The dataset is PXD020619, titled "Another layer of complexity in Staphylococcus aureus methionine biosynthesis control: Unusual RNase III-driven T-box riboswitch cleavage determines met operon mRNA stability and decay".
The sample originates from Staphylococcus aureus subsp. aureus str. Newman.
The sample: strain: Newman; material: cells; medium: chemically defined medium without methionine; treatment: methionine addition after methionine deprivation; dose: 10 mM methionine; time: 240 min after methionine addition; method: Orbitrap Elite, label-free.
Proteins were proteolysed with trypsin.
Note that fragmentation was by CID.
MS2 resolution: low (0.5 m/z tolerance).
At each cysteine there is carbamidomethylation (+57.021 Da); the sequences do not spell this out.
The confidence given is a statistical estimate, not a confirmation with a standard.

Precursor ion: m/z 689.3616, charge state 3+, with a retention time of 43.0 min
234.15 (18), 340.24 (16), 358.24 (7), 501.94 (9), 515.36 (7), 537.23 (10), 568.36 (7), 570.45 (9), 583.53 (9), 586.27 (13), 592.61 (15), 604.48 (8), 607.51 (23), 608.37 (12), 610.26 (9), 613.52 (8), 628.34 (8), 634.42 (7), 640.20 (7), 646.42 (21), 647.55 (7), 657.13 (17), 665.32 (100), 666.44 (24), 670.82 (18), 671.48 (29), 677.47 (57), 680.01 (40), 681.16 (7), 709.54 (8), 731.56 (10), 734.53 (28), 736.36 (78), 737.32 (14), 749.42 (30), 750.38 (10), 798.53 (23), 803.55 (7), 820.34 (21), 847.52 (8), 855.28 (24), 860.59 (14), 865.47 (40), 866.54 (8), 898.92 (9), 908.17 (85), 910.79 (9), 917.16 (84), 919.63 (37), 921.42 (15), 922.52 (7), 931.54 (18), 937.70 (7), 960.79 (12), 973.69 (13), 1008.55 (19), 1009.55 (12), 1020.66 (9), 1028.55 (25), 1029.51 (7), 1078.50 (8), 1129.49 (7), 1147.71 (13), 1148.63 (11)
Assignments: 234.15 (y2+), 537.23 (y5+), 665.32 (y7+), 736.36 (y8+), 865.47 (y9+), 1028.55 (y10+), 1129.49 (y11+), 670.82 (y13++), 734.53 (y14++), 798.53 (y15++), 855.28 (y16++), 570.45 (y16+++), 919.63 (y17++), 358.24 (b3+), 937.70 (b8+), 917.16 (b17++), 340.24 (b3-H2O+), 1020.66 (b9-H2O+), 908.17 (b17-H2O++), 960.79 (b18++ or y18-NH3++), 666.44 (y7+ isotope), 737.32 (y8+ isotope), 866.54 (y9+ isotope), 1029.51 (y10+ isotope)
Proposed sequence: EVELKKPITYEAGATSDSK
Reliability: very high, 99%
PTMs: none | Chemical formula: C90H148N22O33 | Matched intensity: 55% | Taxon: Staphylococcus aureus